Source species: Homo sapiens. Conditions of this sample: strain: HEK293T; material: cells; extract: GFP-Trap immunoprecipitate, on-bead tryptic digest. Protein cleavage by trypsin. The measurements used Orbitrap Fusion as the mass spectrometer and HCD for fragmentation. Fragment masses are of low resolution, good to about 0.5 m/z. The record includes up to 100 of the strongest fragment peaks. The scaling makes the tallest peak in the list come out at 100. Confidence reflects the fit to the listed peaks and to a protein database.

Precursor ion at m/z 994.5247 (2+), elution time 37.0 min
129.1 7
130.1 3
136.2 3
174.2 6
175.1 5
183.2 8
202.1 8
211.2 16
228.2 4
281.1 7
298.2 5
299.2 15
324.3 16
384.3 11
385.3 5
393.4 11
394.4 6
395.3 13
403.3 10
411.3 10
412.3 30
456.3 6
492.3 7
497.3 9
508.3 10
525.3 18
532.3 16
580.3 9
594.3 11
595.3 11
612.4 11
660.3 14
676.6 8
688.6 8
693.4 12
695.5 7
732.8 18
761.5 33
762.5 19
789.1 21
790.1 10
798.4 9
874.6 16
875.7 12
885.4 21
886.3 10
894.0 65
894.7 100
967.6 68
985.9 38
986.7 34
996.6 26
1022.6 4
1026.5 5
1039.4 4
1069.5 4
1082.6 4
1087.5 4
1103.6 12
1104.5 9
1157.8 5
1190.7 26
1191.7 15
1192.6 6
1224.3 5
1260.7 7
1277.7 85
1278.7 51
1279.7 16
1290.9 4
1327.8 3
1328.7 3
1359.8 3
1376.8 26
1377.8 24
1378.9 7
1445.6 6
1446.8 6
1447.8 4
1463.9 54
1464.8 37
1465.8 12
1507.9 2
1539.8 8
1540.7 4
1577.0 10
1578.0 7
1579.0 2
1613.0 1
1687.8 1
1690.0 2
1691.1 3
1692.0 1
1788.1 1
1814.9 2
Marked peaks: y(1) (175.1), y(3) (403.3), y(4) (532.3), y(5) (660.3), y(6) (761.5), y(7) (874.6), y(9) (1103.6), y(10) (1190.7), y(11) (1277.7), y(12) (1376.8), y(13) (1463.9), y(14) (1577.0), y(14)^2 (789.1), y(15) (1690.0), y(16)^2 (894.0), b(2) (202.1), b(3) (299.2), b(4) (412.3), b(5) (525.3), b(6) (612.4), b(8) (798.4), b(13) (1328.7), y(11)-17 (1260.7), y(12)-17 (1359.8), b(3)-18 (281.1), b(4)-17 (395.3), b(5)-17 (508.3), b(6)-18 (594.3), b(6)-17 (595.3), b(7)-18 (693.4), b(10)-17 (996.6), a(2) (174.2), a(4) (384.3), a(5) (497.3), precursor-18^2 (985.9), y(6) isotope (762.5), y(9) isotope (1104.5), y(10) isotope (1191.7), y(11) isotope (1278.7), y(12) isotope (1377.8), y(13) isotope (1464.8), y(14) isotope (1578.0)
Peptide: NSPLLSVSSQTITKENNR
Confidence: 99%
Modifications: none
Formula: C82H142N26O31
Theoretical neutral mass: 1987.0334 Da
Precursor mass error: +0.7 ppm
Explained intensity: 60%
Protein match: RING finger protein 214 (RNF214, Q8ND24)
Organism: Homo sapiens